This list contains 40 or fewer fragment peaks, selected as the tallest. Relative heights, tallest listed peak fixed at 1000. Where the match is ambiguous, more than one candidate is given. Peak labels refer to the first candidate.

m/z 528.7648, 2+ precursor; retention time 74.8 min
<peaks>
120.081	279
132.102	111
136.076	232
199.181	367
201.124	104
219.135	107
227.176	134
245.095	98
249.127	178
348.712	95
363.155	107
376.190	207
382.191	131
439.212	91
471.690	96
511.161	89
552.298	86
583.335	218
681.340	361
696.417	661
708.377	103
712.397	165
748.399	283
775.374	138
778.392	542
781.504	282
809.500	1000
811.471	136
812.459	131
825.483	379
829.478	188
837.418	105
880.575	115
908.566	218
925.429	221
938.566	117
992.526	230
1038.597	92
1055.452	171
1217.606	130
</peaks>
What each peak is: 132.102 [y1] | 376.190 [y3] | 382.191 [b3] | 439.212 [b4] | 552.298 [b5] | 681.340 [b6] | 778.392 [b7] | 925.429 [b8] | 748.399 [y7-CH4SO]
Peptide candidates:
1. MIHGIEPM[Oxidation]L (99%)
Mods: oxidation on M8
Calculated monoisotopic mass: 1055.5144 Da
Error: +0.6 ppm
Bonds covered: 6 of 8
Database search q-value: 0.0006
From protein: Autophagy protein 5 (ATG5, Q9H1Y0)
Residues whose order the peaks leave open: M1-H3

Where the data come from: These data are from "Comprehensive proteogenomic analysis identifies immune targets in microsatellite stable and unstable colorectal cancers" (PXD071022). Sample organism: Homo sapiens. Recorded for this sample: material: primary tumor tissue (rectum); clinical group: rectum adenocarcinoma; extract: HLA class I peptides (W6/32 immunoprecipitation). Digestion enzyme: none used. Acquisition instrument: Orbitrap Ascend.